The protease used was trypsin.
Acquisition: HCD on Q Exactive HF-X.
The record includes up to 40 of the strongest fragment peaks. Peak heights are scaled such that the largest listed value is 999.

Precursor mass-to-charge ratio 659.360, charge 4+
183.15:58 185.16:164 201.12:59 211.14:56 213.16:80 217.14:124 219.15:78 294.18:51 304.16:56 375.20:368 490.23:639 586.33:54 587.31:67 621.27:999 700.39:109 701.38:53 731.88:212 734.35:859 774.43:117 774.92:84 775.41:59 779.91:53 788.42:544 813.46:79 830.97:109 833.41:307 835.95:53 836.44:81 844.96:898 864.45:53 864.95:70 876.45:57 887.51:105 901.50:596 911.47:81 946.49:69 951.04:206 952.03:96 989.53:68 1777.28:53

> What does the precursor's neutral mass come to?
That works out to 2633.411 Da: (m/z − 1.00728) × 4.

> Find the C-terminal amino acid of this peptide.
R = arginine.

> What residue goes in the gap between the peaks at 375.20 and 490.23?
gap=115.03; residue=aspartate (D); residue mass=115.03

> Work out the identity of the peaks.
y(2) +ER at 304.16; y(3) +A at 375.20; y(4) +D at 490.23; y(5) +M at 621.27; y(6) +L at 734.35; y(7) +V at 833.41; y(8) +L at 946.49; y(15) 2+ at 911.47; b(5) at 587.31; b(6) +L at 700.39; b(7) +L at 813.46; b(12) 2+ at 731.88; b(13) 2+ +L at 788.42; b(14) 2+ +L at 844.96; b(15) 2+ +L at 901.50; b(16) 2+ +V at 951.04; b(2)-NH3 at 211.14; b(13)-NH3 2+ at 779.91; b(14)-H2O 2+ at 835.95; b(14)-NH3 2+ at 836.44; internal LV-CO at 185.16; internal VT at 201.12; internal LV at 213.16

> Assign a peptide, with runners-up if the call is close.
KVTEELLTDNRYLLLVLMDAER (confidence 99%)

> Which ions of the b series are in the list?
b5, b6, b7, b12, b13, b14, b15 and b16.

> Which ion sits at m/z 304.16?
m/z 304.16 is assigned as y(2), that is, the last 2 residues (ER), charge 1+.

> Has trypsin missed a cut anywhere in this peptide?
2: after K1 and R11.